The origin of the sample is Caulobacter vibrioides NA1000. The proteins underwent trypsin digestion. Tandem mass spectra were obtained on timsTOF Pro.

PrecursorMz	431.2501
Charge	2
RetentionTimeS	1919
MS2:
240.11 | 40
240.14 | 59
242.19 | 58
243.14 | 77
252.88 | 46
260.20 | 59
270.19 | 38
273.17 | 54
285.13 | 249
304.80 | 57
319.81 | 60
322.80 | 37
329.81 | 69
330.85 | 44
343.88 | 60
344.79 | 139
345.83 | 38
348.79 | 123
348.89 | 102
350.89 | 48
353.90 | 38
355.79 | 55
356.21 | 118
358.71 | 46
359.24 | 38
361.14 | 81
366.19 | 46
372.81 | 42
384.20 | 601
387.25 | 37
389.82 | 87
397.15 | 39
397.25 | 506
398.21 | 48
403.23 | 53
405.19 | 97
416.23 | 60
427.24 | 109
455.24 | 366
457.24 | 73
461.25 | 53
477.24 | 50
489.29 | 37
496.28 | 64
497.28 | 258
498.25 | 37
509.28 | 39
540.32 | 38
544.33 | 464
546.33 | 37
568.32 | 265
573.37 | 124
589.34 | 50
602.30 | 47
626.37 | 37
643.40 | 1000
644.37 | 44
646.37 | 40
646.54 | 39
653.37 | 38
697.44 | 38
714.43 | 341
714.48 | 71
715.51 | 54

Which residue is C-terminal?
K = lysine.

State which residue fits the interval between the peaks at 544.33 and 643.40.
For a gap of 99.07, the match is valine (V), with residue mass 99.07.

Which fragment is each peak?
y2 260.20; y3 397.25; y4 544.33; y5 643.40; y6 714.43; b5 602.30; y2-H2O 242.19; y5-NH3 626.37; int(AVFH) 455.24; int(VFHL) 497.28

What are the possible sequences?
FAVFHLK (99%)

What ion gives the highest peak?
The annotation at m/z 643.40 is y5, which stands for the last 5 residues (VFHLK), charge 1+.